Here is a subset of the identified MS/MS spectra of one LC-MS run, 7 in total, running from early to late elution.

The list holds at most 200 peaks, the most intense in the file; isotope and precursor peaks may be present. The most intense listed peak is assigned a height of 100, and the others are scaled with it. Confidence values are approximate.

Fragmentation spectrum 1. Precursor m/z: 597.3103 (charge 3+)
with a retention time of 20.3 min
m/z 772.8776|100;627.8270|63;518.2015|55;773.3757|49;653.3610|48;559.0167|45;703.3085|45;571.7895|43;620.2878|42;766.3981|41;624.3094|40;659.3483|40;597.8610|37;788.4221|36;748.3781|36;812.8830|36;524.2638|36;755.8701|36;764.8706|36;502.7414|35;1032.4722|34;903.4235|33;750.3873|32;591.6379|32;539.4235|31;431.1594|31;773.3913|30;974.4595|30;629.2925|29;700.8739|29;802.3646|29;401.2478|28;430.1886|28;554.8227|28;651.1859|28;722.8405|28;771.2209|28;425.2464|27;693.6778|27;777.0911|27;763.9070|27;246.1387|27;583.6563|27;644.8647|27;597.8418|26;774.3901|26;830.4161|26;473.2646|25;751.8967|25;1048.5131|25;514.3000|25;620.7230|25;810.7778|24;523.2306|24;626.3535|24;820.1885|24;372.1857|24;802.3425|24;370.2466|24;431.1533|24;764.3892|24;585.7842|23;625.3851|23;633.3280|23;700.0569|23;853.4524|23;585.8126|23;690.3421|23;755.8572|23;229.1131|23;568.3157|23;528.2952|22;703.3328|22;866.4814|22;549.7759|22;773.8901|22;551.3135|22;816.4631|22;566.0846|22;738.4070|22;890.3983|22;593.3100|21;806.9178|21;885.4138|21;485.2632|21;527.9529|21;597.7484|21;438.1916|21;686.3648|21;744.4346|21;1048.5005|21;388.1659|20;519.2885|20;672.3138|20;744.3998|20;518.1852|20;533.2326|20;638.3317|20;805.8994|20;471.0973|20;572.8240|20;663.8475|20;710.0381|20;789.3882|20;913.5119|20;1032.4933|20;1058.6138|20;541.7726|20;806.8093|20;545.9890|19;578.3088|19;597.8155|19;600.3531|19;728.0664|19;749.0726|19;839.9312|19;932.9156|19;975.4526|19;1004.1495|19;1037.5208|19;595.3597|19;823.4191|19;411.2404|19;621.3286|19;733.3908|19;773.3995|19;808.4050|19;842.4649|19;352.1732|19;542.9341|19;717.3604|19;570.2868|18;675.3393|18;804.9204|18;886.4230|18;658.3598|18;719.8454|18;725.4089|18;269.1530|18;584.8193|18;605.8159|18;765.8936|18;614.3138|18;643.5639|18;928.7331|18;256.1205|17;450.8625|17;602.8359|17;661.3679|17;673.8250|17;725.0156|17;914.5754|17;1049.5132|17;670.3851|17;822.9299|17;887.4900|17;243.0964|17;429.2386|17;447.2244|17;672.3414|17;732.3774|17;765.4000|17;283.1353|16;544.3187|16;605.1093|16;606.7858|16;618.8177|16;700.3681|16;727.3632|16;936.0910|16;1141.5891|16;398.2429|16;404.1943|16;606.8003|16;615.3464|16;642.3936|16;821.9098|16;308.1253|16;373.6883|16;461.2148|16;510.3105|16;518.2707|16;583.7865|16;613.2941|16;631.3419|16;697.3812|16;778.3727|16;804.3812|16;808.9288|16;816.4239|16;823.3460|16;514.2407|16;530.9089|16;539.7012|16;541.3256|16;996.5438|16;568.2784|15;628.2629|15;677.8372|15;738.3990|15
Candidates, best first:
1. [+42.0106]-AEMGSKGVTAGKIASNVQ 90%
Chemical formula: C74H128N22O27S
Precursor error: +2.8 ppm
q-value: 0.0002
Marked peaks:
mz,ion
243.0964,b2
370.2466,int AGKI
372.1857,int ASNV
404.1943,int MGSK
430.1886,y4-NH3
431.1594,b4
447.2244,y4
518.1852,b5
544.3187,y11²⁺
571.7895,b12-NH3²⁺
572.8240,y12²⁺
591.6379,prec-NH3³⁺
614.3138,y6-NH3
627.8270,b13-H2O²⁺
631.3419,y6
663.8475,b14-NH3²⁺
672.3414,b14²⁺
700.3681,y15-NH3²⁺
703.3085,b7
764.3892,b16-NH3²⁺
765.8936,y16-NH3²⁺
772.8776,b16²⁺
773.3757,b16²⁺ M+1
802.3646,b8
816.4631,y8
830.4161,y17-NH3²⁺
885.4138,b9-H2O
886.4230,b9-H2O M+1
887.4900,y9
903.4235,b9
974.4595,b10
1141.5891,b12-H2O

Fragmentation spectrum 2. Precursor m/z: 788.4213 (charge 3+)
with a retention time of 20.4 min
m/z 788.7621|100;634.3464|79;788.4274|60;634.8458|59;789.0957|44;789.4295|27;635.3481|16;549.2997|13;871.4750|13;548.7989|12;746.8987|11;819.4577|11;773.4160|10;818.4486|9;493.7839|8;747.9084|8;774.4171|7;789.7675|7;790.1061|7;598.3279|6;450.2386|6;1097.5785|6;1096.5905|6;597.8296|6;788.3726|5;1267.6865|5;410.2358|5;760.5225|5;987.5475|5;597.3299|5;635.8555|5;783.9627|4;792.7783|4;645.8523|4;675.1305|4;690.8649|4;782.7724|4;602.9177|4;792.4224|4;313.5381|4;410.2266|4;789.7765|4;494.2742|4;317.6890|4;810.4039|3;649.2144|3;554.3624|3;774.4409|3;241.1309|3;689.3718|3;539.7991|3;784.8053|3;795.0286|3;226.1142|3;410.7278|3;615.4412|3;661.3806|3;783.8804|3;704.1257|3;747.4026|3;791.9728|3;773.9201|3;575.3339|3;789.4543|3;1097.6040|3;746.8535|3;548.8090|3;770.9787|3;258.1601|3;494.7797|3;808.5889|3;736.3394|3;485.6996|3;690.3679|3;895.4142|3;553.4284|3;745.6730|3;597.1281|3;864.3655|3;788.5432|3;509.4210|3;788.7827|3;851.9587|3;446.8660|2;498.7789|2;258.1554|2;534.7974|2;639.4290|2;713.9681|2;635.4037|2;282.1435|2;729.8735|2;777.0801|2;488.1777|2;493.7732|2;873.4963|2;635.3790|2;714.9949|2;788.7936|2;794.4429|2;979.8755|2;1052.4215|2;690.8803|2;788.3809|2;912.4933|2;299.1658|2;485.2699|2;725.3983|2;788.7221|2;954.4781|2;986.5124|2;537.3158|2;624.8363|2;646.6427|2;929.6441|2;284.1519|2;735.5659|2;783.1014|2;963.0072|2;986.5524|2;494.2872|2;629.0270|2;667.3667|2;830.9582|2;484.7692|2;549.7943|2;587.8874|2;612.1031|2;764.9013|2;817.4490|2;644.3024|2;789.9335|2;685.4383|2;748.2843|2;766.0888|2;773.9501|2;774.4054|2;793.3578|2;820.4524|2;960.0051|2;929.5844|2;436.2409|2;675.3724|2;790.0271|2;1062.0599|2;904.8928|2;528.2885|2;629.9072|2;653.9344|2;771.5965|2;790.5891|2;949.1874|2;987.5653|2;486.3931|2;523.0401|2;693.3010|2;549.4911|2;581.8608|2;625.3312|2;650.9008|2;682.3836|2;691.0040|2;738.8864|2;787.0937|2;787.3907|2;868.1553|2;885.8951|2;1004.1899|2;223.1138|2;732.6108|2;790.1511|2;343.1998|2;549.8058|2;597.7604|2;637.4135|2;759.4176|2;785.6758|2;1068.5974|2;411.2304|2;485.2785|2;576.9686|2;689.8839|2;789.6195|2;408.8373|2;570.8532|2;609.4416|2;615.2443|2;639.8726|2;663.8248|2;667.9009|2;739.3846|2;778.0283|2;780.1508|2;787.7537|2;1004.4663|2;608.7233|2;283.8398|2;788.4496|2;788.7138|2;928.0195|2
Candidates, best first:
1. TRPPGPPPAPQPPSPAPSPPPRPA 90%
Chemical formula: C108H167N31O29
Precursor error: -5.3 ppm
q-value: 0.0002
Marked peaks:
mz,ion
241.1309,b2-NH3
258.1554,b2
282.1435,int PPS
317.6890,y6²⁺
343.1998,b7-H2O²⁺
436.2409,b9²⁺
450.2386,int PPSPA
484.7692,b10²⁺
485.2699,y10-NH3²⁺
493.7732,y10²⁺
528.2885,y11-H2O²⁺
537.3158,y5
539.7991,b11-H2O²⁺
548.7989,b11²⁺
549.2997,b11²⁺ M+1
549.8058,b11²⁺ M+2
597.3299,b12²⁺
597.8296,b12²⁺ M+1
598.3279,b12²⁺ M+2
634.3464,y13²⁺
634.8458,y13²⁺ M+1
635.3481,y13²⁺ M+2
635.8555,y13²⁺ M+3
645.8523,b13²⁺
689.3718,b14²⁺
746.8987,y15²⁺
747.4026,y15²⁺ M+1
764.9013,b16-NH3²⁺
773.4160,b16²⁺
773.9201,b16²⁺ M+1
788.4274,prec³⁺
818.4486,y8
830.9582,y17²⁺
871.4750,b9
986.5524,y10
1068.5974,a11
1096.5905,b11
1267.6865,y13

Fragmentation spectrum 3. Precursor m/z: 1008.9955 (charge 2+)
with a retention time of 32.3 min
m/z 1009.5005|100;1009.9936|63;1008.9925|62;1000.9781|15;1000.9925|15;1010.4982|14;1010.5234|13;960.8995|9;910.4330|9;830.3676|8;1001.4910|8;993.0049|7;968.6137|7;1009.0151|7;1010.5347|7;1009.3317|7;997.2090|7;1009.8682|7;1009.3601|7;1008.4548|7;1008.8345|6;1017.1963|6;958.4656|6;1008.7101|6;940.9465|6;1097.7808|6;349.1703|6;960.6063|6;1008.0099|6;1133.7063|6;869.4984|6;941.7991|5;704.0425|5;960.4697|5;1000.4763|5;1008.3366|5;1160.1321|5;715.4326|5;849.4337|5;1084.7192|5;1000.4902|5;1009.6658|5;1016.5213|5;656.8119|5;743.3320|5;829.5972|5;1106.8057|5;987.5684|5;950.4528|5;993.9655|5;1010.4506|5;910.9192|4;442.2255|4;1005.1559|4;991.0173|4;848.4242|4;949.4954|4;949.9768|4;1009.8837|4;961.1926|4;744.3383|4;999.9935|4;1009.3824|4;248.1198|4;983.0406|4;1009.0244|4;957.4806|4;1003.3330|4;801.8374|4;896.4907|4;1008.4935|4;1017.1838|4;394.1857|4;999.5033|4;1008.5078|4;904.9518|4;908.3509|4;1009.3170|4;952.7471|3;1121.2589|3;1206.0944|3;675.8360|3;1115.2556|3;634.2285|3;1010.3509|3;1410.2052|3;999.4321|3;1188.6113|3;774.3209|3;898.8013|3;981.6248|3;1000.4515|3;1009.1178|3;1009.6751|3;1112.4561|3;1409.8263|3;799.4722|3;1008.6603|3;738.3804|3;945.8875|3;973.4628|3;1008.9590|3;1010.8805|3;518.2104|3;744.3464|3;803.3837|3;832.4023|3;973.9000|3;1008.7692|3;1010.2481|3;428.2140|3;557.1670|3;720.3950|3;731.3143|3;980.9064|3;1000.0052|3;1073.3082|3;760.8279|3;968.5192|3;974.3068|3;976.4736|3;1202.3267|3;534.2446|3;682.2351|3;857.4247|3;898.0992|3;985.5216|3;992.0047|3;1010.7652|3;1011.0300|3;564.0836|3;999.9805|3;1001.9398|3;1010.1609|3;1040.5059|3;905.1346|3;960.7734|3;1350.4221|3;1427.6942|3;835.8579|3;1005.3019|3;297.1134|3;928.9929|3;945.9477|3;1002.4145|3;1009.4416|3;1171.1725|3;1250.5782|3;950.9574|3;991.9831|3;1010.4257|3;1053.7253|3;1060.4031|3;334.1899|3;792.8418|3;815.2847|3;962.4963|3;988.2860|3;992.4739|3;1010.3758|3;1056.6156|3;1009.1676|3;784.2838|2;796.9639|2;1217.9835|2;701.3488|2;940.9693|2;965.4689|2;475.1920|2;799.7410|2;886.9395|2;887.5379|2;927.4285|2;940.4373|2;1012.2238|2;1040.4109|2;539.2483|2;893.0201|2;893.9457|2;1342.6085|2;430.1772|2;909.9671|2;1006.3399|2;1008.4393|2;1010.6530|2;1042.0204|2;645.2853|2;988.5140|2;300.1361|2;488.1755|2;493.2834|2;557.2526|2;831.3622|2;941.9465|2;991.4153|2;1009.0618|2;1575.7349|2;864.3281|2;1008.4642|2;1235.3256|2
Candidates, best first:
1. VVGGEDWSPIEEKIETQT 90%
Chemical formula: C88H137N21O33
Precursor error: +3.8 ppm
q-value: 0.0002
Marked peaks:
mz,ion
248.1198,y2
349.1703,y3
442.2255,b5
539.2483,b6-H2O
557.2526,b6
743.3320,b7
744.3383,b7 M+1
830.3676,b8
848.4242,y7
927.4285,b9
940.4373,b17-H2O²⁺
940.9465,b17-NH3²⁺
950.4528,y17-H2O²⁺
950.9574,y17-H2O²⁺ M+1
960.4697,y8-NH3
999.9805,prec-H2O²⁺
1000.4763,prec-NH3²⁺
1008.9925,prec²⁺
1040.5059,b10
1575.7349,y13

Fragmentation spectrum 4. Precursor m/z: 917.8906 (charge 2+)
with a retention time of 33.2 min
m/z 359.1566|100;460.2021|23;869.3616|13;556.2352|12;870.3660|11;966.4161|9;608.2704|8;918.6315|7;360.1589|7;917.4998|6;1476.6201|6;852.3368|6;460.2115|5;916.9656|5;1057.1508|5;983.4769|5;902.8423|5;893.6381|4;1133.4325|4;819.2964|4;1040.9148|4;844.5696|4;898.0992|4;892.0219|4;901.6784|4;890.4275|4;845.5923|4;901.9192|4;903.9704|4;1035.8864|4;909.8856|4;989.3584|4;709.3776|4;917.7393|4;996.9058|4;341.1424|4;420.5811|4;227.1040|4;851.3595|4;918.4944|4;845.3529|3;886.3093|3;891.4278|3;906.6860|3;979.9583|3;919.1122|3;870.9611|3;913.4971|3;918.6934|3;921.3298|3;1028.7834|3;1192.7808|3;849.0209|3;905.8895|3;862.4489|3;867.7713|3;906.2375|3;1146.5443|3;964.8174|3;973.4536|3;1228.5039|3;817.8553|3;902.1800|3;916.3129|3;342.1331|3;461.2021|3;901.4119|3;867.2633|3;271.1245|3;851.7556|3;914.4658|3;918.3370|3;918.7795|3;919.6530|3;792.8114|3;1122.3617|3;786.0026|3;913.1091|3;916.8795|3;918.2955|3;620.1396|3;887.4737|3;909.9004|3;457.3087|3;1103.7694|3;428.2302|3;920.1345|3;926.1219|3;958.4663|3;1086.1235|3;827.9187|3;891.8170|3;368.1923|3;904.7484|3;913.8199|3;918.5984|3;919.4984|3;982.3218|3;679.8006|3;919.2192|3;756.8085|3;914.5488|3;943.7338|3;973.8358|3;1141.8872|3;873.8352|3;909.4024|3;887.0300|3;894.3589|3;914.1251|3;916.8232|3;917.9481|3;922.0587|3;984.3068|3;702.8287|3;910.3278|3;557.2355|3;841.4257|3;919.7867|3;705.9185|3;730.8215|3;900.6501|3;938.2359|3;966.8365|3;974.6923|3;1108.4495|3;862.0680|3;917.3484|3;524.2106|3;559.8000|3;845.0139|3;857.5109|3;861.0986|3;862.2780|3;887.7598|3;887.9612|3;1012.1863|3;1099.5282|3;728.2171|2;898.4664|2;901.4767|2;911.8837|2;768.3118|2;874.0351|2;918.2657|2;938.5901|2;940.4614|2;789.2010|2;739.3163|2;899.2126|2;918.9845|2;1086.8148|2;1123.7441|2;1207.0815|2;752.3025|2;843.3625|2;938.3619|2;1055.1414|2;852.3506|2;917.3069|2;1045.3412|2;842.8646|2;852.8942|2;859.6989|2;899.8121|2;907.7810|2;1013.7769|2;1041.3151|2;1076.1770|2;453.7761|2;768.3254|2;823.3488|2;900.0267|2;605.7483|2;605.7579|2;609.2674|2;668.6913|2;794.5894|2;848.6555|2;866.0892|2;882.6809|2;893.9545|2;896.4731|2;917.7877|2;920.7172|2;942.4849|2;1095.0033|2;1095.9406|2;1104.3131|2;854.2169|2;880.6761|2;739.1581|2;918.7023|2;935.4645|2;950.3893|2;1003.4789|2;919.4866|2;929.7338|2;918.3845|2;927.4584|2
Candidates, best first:
1. TPENNPDTPFDFTPEN 90%
Chemical formula: C80H111N19O31
Precursor error: -1.5 ppm
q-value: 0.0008
Marked peaks:
mz,ion
341.1424,y3-H2O
342.1331,y3-NH3
359.1566,y3
360.1589,y3 M+1
460.2021,y4
461.2021,int DTPF
556.2352,b5
557.2355,b5 M+1
608.2704,int PFDFT
768.3118,b7
851.3595,b8-H2O
852.3368,b8-NH3
869.3616,b8
870.3660,b8 M+1
966.4161,b9
1228.5039,b11
1476.6201,b13

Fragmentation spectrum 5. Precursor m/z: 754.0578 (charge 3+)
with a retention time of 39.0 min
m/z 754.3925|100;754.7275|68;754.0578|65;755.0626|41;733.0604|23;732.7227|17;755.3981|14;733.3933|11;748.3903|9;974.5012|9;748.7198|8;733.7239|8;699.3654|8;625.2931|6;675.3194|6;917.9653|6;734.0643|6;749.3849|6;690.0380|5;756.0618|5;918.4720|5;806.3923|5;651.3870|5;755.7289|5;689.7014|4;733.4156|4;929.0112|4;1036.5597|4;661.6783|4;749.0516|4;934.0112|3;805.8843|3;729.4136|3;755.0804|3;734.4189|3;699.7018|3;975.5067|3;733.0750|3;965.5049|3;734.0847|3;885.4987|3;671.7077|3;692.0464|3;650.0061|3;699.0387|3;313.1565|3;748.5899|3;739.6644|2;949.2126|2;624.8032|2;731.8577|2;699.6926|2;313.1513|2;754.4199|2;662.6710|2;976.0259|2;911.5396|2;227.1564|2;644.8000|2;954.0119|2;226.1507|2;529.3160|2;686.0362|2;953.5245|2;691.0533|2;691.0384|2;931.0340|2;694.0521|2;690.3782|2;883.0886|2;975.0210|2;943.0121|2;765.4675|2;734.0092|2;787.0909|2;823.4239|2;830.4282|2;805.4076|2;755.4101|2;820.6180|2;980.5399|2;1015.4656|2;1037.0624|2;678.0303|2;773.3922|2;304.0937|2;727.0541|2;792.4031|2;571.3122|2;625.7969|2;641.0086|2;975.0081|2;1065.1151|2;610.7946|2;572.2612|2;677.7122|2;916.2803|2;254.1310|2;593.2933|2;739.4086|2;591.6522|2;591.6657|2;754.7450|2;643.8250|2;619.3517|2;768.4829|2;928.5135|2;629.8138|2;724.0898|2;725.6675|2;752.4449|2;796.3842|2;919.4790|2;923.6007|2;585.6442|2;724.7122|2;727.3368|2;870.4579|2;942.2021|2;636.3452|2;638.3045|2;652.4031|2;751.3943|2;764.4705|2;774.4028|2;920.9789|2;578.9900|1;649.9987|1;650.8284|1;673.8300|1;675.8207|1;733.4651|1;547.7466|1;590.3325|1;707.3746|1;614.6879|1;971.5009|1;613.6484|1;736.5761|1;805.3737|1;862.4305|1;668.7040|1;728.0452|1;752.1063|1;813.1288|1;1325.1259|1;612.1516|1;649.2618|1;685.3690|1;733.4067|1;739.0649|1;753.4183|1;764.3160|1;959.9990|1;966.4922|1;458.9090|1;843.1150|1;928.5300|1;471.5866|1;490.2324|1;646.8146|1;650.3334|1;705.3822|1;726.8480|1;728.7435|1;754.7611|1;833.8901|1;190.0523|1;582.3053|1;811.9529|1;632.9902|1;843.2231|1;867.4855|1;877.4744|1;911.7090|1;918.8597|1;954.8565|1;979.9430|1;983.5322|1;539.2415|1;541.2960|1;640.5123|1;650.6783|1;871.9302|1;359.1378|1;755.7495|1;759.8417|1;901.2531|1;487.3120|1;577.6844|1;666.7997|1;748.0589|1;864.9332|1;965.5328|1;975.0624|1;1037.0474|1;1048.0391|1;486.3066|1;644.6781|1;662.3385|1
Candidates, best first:
1. [+42.0106]-M[+15.9949]NTSFTRKSHTFLPKLFF 90%
Chemical formula: C106H158N26O27S
Precursor error: +0.2 ppm
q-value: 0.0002
Marked peaks:
mz,ion
190.0523,b1
304.0937,b2
313.1565,y2
486.3066,int FLPK
547.7466,b9-NH3²⁺
624.8032,b10²⁺
651.3870,y5
666.7997,b11-NH3²⁺
675.3194,b11²⁺
675.8207,b11²⁺ M+1
691.0384,y17³⁺
732.7227,prec-CH4SO³⁺
733.0604,prec-CH4SO³⁺ M+1
733.3933,prec-CH4SO³⁺ M+2
748.0589,prec-H2O³⁺
748.3903,prec-NH3³⁺
748.7198,prec-NH3³⁺ M+1
749.0516,prec-NH3³⁺ M+2
749.3849,prec-NH3³⁺ M+3
754.0578,prec³⁺
754.3925,prec³⁺ M+1
754.7275,prec³⁺ M+2
755.0626,prec³⁺ M+3
764.4705,y6
796.3842,b13-H2O²⁺
805.4076,b13²⁺
911.5396,y7
917.9653,b15²⁺
918.4720,b15²⁺ M+1
928.5135,y15²⁺
965.5049,b16-H2O²⁺
974.5012,b16²⁺
975.0081,b16²⁺ M+1
975.5067,b16²⁺ M+2
1048.0391,b17²⁺

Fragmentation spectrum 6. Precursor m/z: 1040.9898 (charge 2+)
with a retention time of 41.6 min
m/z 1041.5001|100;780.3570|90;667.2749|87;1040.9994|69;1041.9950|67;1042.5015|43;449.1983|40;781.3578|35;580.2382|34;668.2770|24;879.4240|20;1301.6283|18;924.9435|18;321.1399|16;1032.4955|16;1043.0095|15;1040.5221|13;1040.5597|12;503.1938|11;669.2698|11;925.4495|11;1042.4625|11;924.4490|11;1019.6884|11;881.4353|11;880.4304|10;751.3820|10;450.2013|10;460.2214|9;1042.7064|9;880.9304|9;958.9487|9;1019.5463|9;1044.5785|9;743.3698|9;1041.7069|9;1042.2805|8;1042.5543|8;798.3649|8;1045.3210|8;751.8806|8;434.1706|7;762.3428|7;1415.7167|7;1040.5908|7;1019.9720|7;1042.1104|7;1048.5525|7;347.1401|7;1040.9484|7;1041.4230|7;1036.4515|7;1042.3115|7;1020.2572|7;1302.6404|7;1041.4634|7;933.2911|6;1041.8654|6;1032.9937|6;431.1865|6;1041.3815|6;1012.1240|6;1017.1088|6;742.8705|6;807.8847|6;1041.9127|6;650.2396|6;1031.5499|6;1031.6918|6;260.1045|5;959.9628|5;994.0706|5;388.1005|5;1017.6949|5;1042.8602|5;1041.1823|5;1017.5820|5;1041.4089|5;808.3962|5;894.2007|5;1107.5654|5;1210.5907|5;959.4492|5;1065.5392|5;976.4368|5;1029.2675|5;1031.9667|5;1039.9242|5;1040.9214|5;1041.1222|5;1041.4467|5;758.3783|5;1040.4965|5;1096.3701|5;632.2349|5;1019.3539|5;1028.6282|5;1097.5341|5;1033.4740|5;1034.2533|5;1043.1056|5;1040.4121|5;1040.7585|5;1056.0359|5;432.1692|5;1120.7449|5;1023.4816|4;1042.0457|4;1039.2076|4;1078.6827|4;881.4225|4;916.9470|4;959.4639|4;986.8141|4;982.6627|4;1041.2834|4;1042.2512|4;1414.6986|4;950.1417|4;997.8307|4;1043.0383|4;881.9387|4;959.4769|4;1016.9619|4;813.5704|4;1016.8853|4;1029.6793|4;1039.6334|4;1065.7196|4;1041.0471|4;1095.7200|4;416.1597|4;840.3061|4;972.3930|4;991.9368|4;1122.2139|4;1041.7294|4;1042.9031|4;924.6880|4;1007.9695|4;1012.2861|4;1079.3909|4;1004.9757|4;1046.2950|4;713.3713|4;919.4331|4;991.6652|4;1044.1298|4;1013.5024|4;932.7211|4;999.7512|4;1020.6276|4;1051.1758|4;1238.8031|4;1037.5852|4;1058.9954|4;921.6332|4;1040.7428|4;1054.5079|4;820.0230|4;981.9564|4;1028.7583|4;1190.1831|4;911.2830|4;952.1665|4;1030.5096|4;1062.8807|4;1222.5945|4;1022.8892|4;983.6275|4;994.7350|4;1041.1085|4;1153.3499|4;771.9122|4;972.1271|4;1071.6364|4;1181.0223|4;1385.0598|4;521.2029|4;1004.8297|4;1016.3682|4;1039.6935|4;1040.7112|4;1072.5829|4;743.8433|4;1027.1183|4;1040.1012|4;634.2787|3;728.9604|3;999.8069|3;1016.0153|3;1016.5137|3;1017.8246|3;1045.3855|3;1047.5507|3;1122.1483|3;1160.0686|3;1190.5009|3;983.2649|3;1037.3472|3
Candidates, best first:
1. FSEFMRQYLVLSMQSSQ 99%
Chemical formula: C92H141N23O28S2
Precursor error: -5.2 ppm
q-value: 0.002
Marked peaks:
mz,ion
260.1045,int MQ
321.1399,y3
347.1401,int SMQ
431.1865,y4-H2O
432.1692,y4-NH3
434.1706,int SMQS
449.1983,y4
450.2013,y4 M+1
460.2214,int LSMQ
580.2382,y5
650.2396,y6-NH3
667.2749,y6
668.2770,y6 M+1
742.8705,b12-NH3²⁺
743.3698,b12-NH3²⁺ M+1
751.3820,b12²⁺
751.8806,b12²⁺ M+1
762.3428,y7-H2O
780.3570,y7
781.3578,y7 M+1
798.3649,b6
807.8847,b13-H2O²⁺
808.3962,b13-NH3²⁺
879.4240,y8
880.4304,y8 M+1
881.4353,y8 M+2
924.4490,b15²⁺
924.9435,b15²⁺ M+1
925.4495,b15²⁺ M+2
958.9487,b16-H2O²⁺
959.4492,b16-H2O²⁺ M+1
959.4639,b16-NH3²⁺
959.9628,b16-NH3²⁺ M+1
1032.4955,prec-NH3²⁺
1032.9937,prec-NH3²⁺ M+1
1040.9994,prec²⁺
1301.6283,b10
1302.6404,b10 M+1
1414.6986,b11

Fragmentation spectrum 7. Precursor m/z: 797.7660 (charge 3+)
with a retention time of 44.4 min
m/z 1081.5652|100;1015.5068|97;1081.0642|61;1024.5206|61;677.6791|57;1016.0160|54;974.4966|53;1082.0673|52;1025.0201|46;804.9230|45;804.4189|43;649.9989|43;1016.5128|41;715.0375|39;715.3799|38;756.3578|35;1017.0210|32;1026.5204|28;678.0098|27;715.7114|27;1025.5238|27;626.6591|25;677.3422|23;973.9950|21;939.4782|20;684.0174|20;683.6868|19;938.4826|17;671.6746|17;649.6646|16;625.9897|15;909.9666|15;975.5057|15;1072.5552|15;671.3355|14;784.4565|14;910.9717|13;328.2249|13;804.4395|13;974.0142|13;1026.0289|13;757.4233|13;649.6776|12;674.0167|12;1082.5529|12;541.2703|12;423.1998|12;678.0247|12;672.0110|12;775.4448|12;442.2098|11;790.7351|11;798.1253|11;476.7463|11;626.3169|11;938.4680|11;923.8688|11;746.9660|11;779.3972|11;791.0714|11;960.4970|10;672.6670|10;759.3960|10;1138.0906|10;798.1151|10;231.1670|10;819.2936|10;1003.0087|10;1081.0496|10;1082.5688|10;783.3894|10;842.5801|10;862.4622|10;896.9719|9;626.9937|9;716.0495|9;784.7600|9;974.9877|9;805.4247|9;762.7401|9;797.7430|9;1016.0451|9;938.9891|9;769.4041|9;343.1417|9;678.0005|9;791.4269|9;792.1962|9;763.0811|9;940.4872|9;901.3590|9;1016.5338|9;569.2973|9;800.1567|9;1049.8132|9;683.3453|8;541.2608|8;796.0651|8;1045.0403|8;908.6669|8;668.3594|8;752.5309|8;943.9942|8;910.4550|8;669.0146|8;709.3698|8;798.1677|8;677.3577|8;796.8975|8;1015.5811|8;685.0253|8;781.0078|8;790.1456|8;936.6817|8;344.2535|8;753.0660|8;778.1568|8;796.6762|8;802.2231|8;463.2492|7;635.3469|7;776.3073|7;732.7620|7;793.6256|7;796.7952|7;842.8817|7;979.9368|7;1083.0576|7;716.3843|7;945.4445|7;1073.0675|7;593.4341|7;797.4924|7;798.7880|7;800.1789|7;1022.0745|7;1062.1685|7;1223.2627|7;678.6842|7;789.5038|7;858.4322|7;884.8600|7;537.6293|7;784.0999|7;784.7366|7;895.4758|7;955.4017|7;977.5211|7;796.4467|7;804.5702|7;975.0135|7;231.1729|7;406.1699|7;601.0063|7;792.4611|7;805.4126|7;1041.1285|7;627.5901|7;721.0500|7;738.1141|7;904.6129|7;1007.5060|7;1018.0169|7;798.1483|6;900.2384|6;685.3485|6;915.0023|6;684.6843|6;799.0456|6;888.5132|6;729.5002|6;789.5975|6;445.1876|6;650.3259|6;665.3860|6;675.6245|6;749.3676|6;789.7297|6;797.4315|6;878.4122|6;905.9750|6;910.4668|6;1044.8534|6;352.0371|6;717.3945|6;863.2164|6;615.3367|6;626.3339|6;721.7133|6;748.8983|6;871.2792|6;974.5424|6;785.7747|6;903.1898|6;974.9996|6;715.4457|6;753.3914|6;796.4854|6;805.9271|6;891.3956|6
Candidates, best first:
1. TKFYTDPVEAVKDIPNGATLLV 90%
Chemical formula: C110H175N25O34
Precursor error: +1.2 ppm
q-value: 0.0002
Marked peaks:
mz,ion
231.1670,y2
328.2249,int TLL
344.2535,y3
476.7463,b8²⁺
541.2608,b9²⁺
756.3578,b6
784.4565,y8
804.4189,b14²⁺
804.9230,b14²⁺ M+1
805.4247,b14²⁺ M+2
805.9271,b14²⁺ M+3
909.9666,b16²⁺
910.4668,b16²⁺ M+1
910.9717,b16²⁺ M+2
938.4826,b17²⁺
938.9891,b17²⁺ M+1
973.9950,b18²⁺
1015.5068,b19-H2O²⁺
1016.0160,b19-H2O²⁺ M+1
1016.5128,b19-H2O²⁺ M+2
1017.0210,b19-H2O²⁺ M+3
1024.5206,b19²⁺
1025.0201,b19²⁺ M+1
1025.5238,b19²⁺ M+2
1026.0289,b19²⁺ M+3
1072.5552,b20-NH3²⁺
1081.0642,b20²⁺
1081.5652,y20²⁺
1082.0673,y20²⁺ M+1
1082.5688,y20²⁺ M+2

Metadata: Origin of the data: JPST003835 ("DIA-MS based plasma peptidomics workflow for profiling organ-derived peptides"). Source species: Mus musculus. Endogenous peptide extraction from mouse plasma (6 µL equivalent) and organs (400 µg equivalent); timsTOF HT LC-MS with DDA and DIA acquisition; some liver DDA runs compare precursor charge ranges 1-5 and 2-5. Protease treatment was omitted before the peptides were measured. For these measurements the instrument was timsTOF HT.